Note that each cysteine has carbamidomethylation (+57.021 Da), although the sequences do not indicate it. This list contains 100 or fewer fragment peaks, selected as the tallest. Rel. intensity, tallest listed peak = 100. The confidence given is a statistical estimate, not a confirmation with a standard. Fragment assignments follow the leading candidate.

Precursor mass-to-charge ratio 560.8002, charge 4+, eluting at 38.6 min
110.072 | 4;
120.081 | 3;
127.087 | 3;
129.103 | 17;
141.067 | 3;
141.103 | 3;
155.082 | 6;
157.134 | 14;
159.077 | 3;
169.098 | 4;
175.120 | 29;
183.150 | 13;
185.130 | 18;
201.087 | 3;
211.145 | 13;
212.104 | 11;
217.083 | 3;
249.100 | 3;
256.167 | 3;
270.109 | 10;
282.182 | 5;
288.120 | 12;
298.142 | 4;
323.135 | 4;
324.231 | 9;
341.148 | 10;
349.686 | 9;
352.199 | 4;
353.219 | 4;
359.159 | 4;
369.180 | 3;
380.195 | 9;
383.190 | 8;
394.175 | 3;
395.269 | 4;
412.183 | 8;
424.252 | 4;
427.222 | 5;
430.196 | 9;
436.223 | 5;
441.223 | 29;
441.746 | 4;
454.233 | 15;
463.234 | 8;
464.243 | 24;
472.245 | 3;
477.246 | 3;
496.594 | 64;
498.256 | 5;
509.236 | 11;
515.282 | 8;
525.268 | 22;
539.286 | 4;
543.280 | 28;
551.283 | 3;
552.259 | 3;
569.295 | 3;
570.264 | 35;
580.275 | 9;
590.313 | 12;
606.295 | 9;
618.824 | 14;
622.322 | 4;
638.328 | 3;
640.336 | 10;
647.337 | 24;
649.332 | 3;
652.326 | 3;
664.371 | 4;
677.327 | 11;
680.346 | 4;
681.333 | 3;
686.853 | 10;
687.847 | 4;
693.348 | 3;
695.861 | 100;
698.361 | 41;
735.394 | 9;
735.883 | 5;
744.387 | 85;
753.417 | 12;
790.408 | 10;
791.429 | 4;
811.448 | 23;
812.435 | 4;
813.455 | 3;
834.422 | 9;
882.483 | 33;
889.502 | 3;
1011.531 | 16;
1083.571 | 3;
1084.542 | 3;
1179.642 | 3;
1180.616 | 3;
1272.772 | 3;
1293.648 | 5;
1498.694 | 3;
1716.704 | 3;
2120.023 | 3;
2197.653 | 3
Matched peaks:
110.072	Imm-H
127.087	int(PG-CO)
141.067	int(AS-H2O)
141.103	int(AP-CO)
155.082	int(PG)
157.134	a2
159.077	int(AS)
169.098	int(AP)
175.120	y1
183.150	int(PL-CO)
185.130	b2
201.087	int(EA)
211.145	int(PL)
212.104	int(PGG)
217.083	int(SE)
256.167	b3
270.109	int(ASE-H2O)
282.182	int(APL)
288.120	int(ASE)
298.142	int(EAP)
349.686	y5²⁺
359.159	int(AASE)
369.180	int(PAEA)
380.195	int(PGGPA)
441.223	y3
441.746	y7²⁺
454.233	b5-H2O
464.243	y13³⁺
472.245	b5
477.246	int(PPGGPA)
496.594	y14³⁺
509.236	int(PGGPAE)
515.282	a6
525.268	b6-H2O
543.280	b6
552.259	y4-H2O
570.264	y4
590.313	y10²⁺
618.824	y11²⁺
622.322	b7-H2O
638.328	y12-H2O²⁺
640.336	b7
647.337	y12²⁺
680.346	y5-H2O
681.333	y5-NH3
686.853	y13-H2O²⁺
695.861	y13²⁺
698.361	y5
744.387	y14²⁺
753.417	b8
811.448	y6
882.483	y7
1011.531	y8
Peptide: LAASEAPLPPGGPAEAIKEHER [very high, 99%]
PTMs: none
Monoisotopic mass: 2239.1597 Da
Explained intensity: 77%
Protein: Archaemetzincin-1 (AMZ1, Q400G9)

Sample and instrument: The biological material was derived from Homo sapiens. The method of fragmentation was HCD.